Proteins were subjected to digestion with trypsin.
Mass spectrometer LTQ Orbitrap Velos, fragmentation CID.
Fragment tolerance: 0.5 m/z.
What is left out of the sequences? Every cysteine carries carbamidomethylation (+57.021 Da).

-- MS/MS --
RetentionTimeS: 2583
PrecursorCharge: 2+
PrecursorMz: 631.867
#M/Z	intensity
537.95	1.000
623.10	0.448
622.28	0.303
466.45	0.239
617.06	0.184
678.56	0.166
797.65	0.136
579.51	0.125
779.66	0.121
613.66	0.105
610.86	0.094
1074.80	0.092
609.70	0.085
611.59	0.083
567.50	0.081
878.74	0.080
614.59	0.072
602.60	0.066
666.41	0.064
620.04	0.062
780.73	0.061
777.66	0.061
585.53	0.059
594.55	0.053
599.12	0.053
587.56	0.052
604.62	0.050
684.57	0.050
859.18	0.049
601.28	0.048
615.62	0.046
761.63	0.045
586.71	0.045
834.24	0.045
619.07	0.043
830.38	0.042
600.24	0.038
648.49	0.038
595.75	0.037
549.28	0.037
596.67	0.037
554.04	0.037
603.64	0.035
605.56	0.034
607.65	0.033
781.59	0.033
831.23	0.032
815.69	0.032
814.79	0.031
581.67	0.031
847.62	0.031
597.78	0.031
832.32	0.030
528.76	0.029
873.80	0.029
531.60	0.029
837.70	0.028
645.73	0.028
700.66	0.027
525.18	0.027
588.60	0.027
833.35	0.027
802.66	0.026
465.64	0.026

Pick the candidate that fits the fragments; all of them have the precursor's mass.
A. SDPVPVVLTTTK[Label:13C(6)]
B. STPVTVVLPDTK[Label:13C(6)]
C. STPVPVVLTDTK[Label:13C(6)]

Result: B, STPVTVVLPDTK[Label:13C(6)]. b and y ions matched in the spectrum: 2 for A, 11 for B and 6 for C.

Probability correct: 0.99
Fragment assignments: 466.45 y4, 537.95 y10++, 567.50 b6-H2O, 579.51 y5, 585.53 b6, 623.10 precursor-H2O++, 678.56 y6, 684.57 b7, 777.66 y7, 779.66 b8-H2O, 780.73 b8-H2O isotope, 797.65 b8, 878.74 y8, 1074.80 y10